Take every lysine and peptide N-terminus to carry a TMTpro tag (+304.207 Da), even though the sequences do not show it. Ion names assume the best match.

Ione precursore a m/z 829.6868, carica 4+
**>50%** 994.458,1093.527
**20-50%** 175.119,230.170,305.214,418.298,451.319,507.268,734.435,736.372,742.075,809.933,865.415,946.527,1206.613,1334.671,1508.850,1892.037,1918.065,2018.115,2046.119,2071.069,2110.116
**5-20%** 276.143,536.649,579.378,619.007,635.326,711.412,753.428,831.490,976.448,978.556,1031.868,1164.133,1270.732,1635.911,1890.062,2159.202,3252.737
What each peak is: 175.12 y1, 507.27 y4, 635.33 y5, 736.37 y6, 865.42 y7, 994.46 y8, 1093.53 y9, 1206.61 y10, 1334.67 y11, 946.53 b5, 2110.12 b12, 976.45 y8-H2O, 1918.07 b11-CH4SO, 2046.12 b12-CH4SO, 2159.20 b13-CH4SO, 305.21 intact tag
Sequence: RLQEDKEQM[Oxidation]AQQLVEETQGFQR
Probability correct: 0.98
Precursor error: +0.2 ppm; Bonds covered: 10 of 21; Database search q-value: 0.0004; Protein's organism: Mus musculus; Precursor neutral mass: 3314.718 Da

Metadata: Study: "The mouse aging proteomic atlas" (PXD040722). Source species: Mus musculus. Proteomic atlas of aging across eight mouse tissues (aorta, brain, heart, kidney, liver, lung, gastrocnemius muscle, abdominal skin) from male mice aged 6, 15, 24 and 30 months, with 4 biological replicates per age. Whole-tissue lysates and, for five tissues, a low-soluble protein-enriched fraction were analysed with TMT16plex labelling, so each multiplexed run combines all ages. Experimental condition: strain: C57BL/6J; genotype: wild type; mixed in run: ages 6, 15, 24 and 30 months. Proteolysis: trypsin. MS used: Orbitrap Fusion Lumos.